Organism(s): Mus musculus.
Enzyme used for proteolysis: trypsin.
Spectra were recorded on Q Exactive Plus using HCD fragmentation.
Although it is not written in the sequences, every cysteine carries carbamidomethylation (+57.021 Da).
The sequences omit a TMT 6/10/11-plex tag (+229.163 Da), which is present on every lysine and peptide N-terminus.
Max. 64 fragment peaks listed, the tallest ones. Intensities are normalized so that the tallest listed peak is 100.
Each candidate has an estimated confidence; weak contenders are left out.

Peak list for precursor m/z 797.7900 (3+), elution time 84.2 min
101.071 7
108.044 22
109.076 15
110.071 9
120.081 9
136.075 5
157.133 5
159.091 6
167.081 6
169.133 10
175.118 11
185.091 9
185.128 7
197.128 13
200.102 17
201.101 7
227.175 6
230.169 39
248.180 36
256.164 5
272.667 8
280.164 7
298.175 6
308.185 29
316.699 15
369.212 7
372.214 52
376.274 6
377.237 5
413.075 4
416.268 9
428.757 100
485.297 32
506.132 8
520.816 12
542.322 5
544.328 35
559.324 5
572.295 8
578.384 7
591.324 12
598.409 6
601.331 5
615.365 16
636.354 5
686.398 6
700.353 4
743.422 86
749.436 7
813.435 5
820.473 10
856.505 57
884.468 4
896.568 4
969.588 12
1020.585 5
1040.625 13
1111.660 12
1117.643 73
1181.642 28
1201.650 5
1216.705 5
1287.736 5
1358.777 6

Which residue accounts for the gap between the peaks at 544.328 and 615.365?
The separation is 71.037, consistent with alanine (A) at residue mass 71.037.

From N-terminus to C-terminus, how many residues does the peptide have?
20 residues in total.

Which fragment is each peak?
101.071: immonium Q; 110.071: immonium H; 175.118: y1; 230.169: whole tag; 256.164: int. LAA; 280.164: int. PSL-H2O; 298.175: int. PSL; 369.212: int. PSLA; 416.268: b2; 544.328: b3; 559.324: y10-CH4SO++; 572.295: y4; 591.324: y10++; 615.365: b4; 636.354: y5-CH4SO; 700.353: y5; 743.422: b5; 749.436: y6-CH4SO; 813.435: y6; 820.473: y7-CH4SO; 856.505: b6; 884.468: y7; 969.588: b7; 1020.585: y9-CH4SO; 1040.625: b8; 1111.660: b9; 1117.643: y10-CH4SO; 1181.642: y10; 1216.705: y11-CH4SO; 1358.777: y13-CH4SO

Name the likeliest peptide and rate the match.
SVQAQLLAAVPSLALQHM(+15.99)LR
Probability correct: 0.99
Other possibilities: none

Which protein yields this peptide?
Nucleolar pre-ribosomal-associated protein 1 (Urb1, Q571H0), residues 906 to 925.

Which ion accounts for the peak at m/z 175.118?
The peak at m/z 175.118 belongs to y1, i.e. the last residue (R), charge 1+.

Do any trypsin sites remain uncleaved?
No missed sites.

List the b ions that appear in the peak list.
b2, b3, b4, b5, b6, b7, b8 and b9.